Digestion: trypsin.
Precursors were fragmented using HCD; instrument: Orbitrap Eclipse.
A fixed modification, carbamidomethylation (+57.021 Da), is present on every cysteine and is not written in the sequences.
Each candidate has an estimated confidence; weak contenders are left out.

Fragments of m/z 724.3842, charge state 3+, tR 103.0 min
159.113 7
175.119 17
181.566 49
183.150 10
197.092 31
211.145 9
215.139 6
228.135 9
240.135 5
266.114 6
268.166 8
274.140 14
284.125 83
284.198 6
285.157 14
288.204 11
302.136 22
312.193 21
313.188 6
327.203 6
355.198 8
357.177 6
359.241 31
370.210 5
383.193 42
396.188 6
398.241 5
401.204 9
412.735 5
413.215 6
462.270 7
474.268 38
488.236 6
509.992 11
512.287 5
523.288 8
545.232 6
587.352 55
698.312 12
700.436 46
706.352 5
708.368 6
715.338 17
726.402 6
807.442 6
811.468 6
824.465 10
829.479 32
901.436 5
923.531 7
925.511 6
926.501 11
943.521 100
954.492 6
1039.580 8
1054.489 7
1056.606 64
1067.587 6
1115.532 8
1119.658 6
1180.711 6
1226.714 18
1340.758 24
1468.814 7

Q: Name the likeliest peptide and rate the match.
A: [Acetyl]-TASVSNTQNK[Acetyl]LNELLDAIR (99%)

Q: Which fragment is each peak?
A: [(175.119, "y1"), (197.092, "b2-18"), (228.135, "internal LN"), (274.140, "a3"), (284.125, "b3-18"), (284.198, "internal K[Acetyl]L"), (285.157, "internal NK[Acetyl]"), (288.204, "y2"), (302.136, "b3"), (357.177, "internal LNE"), (359.241, "y3"), (383.193, "b4-18"), (398.241, "internal NK[Acetyl]L"), (401.204, "b4"), (413.215, "internal QNK[Acetyl]"), (474.268, "y4"), (488.236, "b5"), (512.287, "internal NK[Acetyl]LN"), (587.352, "y5"), (700.436, "y6"), (726.402, "y12-17(2+)"), (811.468, "y7-18"), (829.479, "y7"), (925.511, "y8-18"), (926.501, "y8-17"), (943.521, "y8"), (1039.580, "y9-17"), (1056.606, "y9"), (1115.532, "b10"), (1226.714, "y10"), (1340.758, "y11"), (1468.814, "y12")]

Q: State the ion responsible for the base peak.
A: That peak, m/z 943.521, is y8: the last 8 residues (NELLDAIR), charge 1+.

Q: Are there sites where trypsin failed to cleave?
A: Zero missed sites.

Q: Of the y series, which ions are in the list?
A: y1, y2, y3, y4, y5, y6, y7, y8, y9, y10, y11 and y12.

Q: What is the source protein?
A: General transcriptional corepressor TUP1 (TUP1, P16649), residues 2 to 20.